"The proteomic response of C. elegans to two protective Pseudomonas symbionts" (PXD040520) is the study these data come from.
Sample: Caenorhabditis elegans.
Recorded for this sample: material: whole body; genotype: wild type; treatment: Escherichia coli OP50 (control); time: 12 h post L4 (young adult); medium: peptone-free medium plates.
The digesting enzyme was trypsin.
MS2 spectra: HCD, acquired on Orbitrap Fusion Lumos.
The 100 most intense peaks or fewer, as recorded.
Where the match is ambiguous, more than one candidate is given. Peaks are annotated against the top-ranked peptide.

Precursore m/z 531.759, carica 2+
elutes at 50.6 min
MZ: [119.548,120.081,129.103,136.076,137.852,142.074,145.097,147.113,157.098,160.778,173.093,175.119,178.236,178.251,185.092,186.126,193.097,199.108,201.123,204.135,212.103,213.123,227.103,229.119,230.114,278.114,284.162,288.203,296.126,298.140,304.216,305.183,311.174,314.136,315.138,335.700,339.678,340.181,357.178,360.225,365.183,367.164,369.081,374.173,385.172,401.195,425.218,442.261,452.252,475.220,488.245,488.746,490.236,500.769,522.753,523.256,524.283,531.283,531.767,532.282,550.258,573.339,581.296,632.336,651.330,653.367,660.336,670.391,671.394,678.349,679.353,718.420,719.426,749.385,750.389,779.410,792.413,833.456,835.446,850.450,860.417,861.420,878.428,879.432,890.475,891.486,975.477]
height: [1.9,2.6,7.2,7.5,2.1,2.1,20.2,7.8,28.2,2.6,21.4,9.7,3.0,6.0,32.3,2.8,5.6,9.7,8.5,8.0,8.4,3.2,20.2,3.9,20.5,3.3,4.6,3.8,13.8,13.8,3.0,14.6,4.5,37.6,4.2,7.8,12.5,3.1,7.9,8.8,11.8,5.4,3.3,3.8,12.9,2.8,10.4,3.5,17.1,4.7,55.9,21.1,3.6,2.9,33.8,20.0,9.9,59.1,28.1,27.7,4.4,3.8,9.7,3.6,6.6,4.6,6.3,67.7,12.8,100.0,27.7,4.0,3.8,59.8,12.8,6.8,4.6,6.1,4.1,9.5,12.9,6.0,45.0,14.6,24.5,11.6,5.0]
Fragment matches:
y1 +K: 147.113
y2 +G: 204.135
y3 +T: 305.183
y4 +F: 452.252
y5 +E: 581.296
y6 +P: 678.349
y6++: 339.678
y7 +A: 749.385
y8 +E: 878.428
y9 +P: 975.477
y9++: 488.245
b2 +SP: 185.092
b3 +E: 314.136
b4 +A: 385.172
y1-H2O: 129.103
y2-H2O: 186.126
y6-H2O: 660.336
y8-H2O: 860.417
b3-H2O: 296.126
b4-H2O: 367.164
a2: 157.098
a4: 357.178
p-H2O++: 522.753
PE-CO internal: 199.108
PE internal: 227.103
PEA internal: 298.140
PEF internal: 374.173
PEFT internal: 475.220
Imm-F: 120.081
b3 13C: 315.138
y6++ 13C: 340.181
y9++ 13C: 488.746
p-H2O++ 13C: 523.256
y6 13C: 679.353
y7 13C: 750.389
y8-H2O 13C: 861.420
y8 13C: 879.432
Putative peptide: SPEAPEFTGK
Estimated probability: 0.99
Formula: C47H71N11O17
Calculated mass: 1061.5029 Da
Intensity explained: 58%
From protein: Kettin homolog (ketn-1, V6CLP5)
Location: 802-811
Neutral mass: 1061.503 Da
Stretches of unproven order: none